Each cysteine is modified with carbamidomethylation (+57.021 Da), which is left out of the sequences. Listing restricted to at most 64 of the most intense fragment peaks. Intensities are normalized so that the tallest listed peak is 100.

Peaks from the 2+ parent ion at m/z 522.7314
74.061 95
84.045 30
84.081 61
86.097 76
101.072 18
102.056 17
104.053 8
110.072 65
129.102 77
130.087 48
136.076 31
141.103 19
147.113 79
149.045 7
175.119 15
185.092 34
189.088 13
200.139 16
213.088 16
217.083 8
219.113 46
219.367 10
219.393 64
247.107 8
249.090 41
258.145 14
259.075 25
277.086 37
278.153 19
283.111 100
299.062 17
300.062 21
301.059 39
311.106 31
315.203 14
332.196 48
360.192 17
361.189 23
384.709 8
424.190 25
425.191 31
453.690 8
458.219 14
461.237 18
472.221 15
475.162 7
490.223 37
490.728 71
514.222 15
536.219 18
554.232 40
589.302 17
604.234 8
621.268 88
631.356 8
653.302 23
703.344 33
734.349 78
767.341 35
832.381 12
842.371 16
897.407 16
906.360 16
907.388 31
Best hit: M[Oxidation]YICEGQK
Probability correct: 90%
Mass error: +6.4 ppm
Share of listed intensity explained: 49%
Backbone bonds with an ion: 6 of 7
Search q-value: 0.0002
Neutral mass: 1043.448 Da
Residues the ladder does not order: G6-Q7
Fragment ions:
  283.111 a2
  621.268 y5
  147.113 y1
  734.349 y6
  129.102 y1-H2O
  86.097 Imm-L/I
  490.728 precursor-CH4SO^2
  84.081 Imm-K-NH3
  130.087 y1-NH3
  332.196 y3
  136.076 Imm-Y
  311.106 b2
  84.045 Imm-E-H2O
  424.190 b3
  101.072 Imm-Q
  461.237 y4
  102.056 Imm-E
  360.192 b3-CH4SO
  897.407 y7
  258.145 y2-NH3
  604.234 y5-NH3
  247.107 b2-CH4SO
  104.053 Imm-M
  475.162 int CEGQ
Probably co-isolated: M[Oxidation]ENVEM[Oxidation]MK (2+), giving b2 277.086, y2 278.153, y3 425.191, y4 554.232, y5 653.302, y6 767.341

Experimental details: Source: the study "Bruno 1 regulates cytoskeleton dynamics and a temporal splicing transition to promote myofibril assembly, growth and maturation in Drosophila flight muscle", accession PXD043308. The sample was sourced from Drosophila melanogaster. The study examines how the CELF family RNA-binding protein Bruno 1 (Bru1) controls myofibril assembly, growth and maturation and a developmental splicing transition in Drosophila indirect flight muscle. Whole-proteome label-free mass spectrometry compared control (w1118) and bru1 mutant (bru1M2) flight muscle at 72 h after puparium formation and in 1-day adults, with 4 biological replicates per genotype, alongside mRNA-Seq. Recorded for this sample: material: flight muscle. The proteins had been digested by trypsin. The instrument in this experiment was Q Exactive HF; ions were fragmented by HCD.